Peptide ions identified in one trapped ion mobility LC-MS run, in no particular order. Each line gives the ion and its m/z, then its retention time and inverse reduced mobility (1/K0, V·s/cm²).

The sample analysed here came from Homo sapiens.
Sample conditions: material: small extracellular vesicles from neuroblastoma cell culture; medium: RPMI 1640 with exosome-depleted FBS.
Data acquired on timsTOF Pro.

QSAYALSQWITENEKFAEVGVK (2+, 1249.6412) RT 46.8 min; 1/K0 = 1.326
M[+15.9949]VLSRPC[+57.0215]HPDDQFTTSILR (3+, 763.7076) RT 27.6 min; 1/K0 = 0.892
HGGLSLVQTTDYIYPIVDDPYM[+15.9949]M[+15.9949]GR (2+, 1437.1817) RT 45.9 min; 1/K0 = 1.316
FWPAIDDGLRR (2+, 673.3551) RT 33.3 min; 1/K0 = 0.980
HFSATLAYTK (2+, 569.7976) RT 17.8 min; 1/K0 = 0.880
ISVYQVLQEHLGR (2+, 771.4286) RT 40.0 min; 1/K0 = 1.037
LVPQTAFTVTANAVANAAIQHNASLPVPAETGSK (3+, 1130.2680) RT 48.8 min; 1/K0 = 1.252
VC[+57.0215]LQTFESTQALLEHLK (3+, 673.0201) RT 45.2 min; 1/K0 = 0.946
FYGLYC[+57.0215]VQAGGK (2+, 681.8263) RT 31.0 min; 1/K0 = 0.952
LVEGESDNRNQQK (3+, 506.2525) RT 8.0 min; 1/K0 = 0.762
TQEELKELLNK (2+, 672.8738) RT 24.5 min; 1/K0 = 0.966
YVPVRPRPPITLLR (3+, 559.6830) RT 28.7 min; 1/K0 = 0.839
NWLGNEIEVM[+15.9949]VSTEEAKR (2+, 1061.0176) RT 37.1 min; 1/K0 = 1.294
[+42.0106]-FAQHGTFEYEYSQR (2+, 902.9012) RT 30.3 min; 1/K0 = 1.101
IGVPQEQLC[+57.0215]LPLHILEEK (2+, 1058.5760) RT 47.0 min; 1/K0 = 1.219
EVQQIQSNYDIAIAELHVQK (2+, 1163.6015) RT 37.4 min; 1/K0 = 1.237
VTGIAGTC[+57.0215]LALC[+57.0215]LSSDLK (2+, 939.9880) RT 46.4 min; 1/K0 = 1.144
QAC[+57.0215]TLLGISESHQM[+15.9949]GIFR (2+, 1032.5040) RT 34.3 min; 1/K0 = 1.262
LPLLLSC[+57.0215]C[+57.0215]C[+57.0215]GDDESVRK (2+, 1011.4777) RT 30.9 min; 1/K0 = 1.209
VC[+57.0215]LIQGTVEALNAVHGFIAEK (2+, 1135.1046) RT 54.0 min; 1/K0 = 1.343
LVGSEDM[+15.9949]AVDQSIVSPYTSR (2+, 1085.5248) RT 32.6 min; 1/K0 = 1.163
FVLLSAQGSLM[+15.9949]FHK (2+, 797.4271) RT 36.7 min; 1/K0 = 1.102
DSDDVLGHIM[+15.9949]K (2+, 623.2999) RT 21.2 min; 1/K0 = 0.910
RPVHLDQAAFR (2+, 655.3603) RT 14.4 min; 1/K0 = 0.942
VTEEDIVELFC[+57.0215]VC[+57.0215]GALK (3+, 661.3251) RT 54.7 min; 1/K0 = 0.887
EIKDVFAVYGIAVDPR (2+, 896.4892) RT 44.1 min; 1/K0 = 1.119
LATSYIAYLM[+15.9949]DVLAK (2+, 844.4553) RT 55.4 min; 1/K0 = 1.105
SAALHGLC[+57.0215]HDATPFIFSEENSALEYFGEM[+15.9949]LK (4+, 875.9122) RT 52.5 min; 1/K0 = 1.023
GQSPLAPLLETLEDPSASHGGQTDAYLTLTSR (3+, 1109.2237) RT 54.4 min; 1/K0 = 1.074
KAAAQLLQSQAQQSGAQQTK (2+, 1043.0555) RT 14.5 min; 1/K0 = 1.165
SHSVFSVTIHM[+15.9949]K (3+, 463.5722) RT 17.1 min; 1/K0 = 0.769
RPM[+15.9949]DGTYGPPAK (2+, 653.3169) RT 9.8 min; 1/K0 = 0.937
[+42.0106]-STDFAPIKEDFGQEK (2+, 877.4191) RT 32.5 min; 1/K0 = 1.107
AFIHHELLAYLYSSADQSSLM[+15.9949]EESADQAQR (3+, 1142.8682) RT 41.0 min; 1/K0 = 1.063